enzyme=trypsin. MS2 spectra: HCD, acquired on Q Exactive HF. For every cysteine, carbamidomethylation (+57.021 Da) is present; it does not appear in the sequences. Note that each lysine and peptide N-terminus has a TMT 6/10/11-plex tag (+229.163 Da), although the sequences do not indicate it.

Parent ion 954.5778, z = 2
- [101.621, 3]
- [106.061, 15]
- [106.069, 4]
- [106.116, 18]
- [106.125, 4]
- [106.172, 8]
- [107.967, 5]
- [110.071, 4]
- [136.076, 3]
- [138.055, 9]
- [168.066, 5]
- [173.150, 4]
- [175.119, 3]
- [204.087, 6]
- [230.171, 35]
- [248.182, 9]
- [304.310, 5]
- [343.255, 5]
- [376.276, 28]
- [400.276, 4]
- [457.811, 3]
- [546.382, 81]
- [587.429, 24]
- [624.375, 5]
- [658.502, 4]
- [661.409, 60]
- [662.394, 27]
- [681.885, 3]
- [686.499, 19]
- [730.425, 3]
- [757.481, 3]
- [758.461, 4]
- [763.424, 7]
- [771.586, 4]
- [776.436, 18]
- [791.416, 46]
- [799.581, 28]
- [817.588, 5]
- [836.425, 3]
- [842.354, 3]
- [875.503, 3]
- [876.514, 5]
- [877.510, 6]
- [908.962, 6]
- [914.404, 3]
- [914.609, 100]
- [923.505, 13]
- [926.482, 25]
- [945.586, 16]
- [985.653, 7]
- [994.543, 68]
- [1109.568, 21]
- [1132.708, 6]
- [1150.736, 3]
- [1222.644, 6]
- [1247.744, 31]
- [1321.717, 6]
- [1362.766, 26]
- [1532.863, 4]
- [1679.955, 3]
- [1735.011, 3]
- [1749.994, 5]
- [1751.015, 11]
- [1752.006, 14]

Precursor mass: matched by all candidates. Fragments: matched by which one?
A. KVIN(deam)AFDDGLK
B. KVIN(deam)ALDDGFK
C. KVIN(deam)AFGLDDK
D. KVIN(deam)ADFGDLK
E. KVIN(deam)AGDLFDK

Choice A (KVIN(deam)AFDDGLK). Matched b and y ions stand at 20 for A, 12 for B, 14 for C, 15 for D and 12 for E.

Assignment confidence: 99%
Fragment annotation: 376.28 y1+ | 546.38 y3+ | 661.41 y4+ | 776.44 y5+ | 923.51 y6+ | 994.54 y7+ | 1109.57 y8+ | 1222.64 y9+ | 1321.72 y10+ | 587.43 b1+ | 686.50 b2+ | 799.58 b3+ | 914.61 b4+ | 985.65 b5+ | 1132.71 b6+ | 1247.74 b7+ | 624.38 b7++ | 1362.77 b8+ | 681.89 b8++ | 1532.86 b10+ | 658.50 a2+ | 771.59 a3+ | 230.17 intact tag